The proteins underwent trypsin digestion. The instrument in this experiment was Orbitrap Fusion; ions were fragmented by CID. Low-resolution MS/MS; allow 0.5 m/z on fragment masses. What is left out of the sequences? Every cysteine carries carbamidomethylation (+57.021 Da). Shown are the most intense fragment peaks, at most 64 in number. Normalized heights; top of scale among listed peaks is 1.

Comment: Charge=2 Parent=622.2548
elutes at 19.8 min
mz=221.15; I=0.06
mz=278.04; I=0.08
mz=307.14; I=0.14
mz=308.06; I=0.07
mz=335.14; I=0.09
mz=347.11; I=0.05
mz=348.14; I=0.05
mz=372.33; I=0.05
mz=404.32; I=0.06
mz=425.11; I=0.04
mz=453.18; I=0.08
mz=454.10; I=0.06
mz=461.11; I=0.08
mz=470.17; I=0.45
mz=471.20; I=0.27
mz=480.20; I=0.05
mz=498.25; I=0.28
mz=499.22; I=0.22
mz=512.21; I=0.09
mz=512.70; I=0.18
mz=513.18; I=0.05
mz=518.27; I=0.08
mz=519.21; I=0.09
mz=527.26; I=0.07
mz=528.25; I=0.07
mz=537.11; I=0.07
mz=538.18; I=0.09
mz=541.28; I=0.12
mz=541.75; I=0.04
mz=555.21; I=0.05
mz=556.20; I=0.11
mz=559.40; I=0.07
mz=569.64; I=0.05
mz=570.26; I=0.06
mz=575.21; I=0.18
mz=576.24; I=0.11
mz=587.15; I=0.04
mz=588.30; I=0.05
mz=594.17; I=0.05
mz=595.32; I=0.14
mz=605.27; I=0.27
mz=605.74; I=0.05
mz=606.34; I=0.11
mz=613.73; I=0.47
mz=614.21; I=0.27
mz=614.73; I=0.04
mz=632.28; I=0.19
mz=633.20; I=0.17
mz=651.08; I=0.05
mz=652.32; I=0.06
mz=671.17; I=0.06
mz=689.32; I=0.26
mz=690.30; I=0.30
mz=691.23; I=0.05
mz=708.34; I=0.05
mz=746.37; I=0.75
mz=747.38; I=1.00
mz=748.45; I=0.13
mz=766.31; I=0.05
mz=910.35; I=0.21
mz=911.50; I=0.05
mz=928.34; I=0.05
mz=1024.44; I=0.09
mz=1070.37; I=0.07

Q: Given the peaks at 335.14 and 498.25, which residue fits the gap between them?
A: The distance between the peaks is 163.11, which fits the residue mass of tyrosine (Y), 163.06.

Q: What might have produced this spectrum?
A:
#1 YGGGYGGGGGGGGDR [99%]

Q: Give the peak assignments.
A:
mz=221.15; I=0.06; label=b2
mz=278.04; I=0.08; label=b3
mz=307.14; I=0.14; label=a4
mz=308.06; I=0.07; label=unknown
mz=335.14; I=0.09; label=b4
mz=347.11; I=0.05; label=y3
mz=348.14; I=0.05; label=unknown
mz=372.33; I=0.05; label=unknown
mz=404.32; I=0.06; label=y4
mz=425.11; I=0.04; label=unknown
mz=453.18; I=0.08; label=unknown
mz=454.10; I=0.06; label=unknown
mz=461.11; I=0.08; label=y5
mz=470.17; I=0.45; label=a5
mz=471.20; I=0.27; label=unknown
mz=480.20; I=0.05; label=b5-H2O
mz=498.25; I=0.28; label=b5
mz=499.22; I=0.22; label=unknown
mz=512.21; I=0.09; label=unknown
mz=512.70; I=0.18; label=y13++
mz=513.18; I=0.05; label=unknown
mz=518.27; I=0.08; label=y6
mz=519.21; I=0.09; label=unknown
mz=527.26; I=0.07; label=a6
mz=528.25; I=0.07; label=unknown
mz=537.11; I=0.07; label=unknown
mz=538.18; I=0.09; label=b6-NH3
mz=541.28; I=0.12; label=unknown
mz=541.75; I=0.04; label=unknown
mz=555.21; I=0.05; label=b6
mz=556.20; I=0.11; label=unknown
mz=559.40; I=0.07; label=unknown
mz=569.64; I=0.05; label=unknown
mz=570.26; I=0.06; label=unknown
mz=575.21; I=0.18; label=y7
mz=576.24; I=0.11; label=unknown
mz=587.15; I=0.04; label=unknown
mz=588.30; I=0.05; label=unknown
mz=594.17; I=0.05; label=b7-H2O
mz=595.32; I=0.14; label=unknown
mz=605.27; I=0.27; label=unknown
mz=605.74; I=0.05; label=unknown
mz=606.34; I=0.11; label=unknown
mz=613.73; I=0.47; label=prec-H2O++
mz=614.21; I=0.27; label=unknown
mz=614.73; I=0.04; label=unknown
mz=632.28; I=0.19; label=y8
mz=633.20; I=0.17; label=unknown
mz=651.08; I=0.05; label=unknown
mz=652.32; I=0.06; label=unknown
mz=671.17; I=0.06; label=unknown
mz=689.32; I=0.26; label=y9
mz=690.30; I=0.30; label=unknown
mz=691.23; I=0.05; label=unknown
mz=708.34; I=0.05; label=b9-H2O
mz=746.37; I=0.75; label=y10
mz=747.38; I=1.00; label=unknown
mz=748.45; I=0.13; label=unknown
mz=766.31; I=0.05; label=unknown
mz=910.35; I=0.21; label=unknown
mz=911.50; I=0.05; label=unknown
mz=928.34; I=0.05; label=unknown
mz=1024.44; I=0.09; label=unknown
mz=1070.37; I=0.07; label=unknown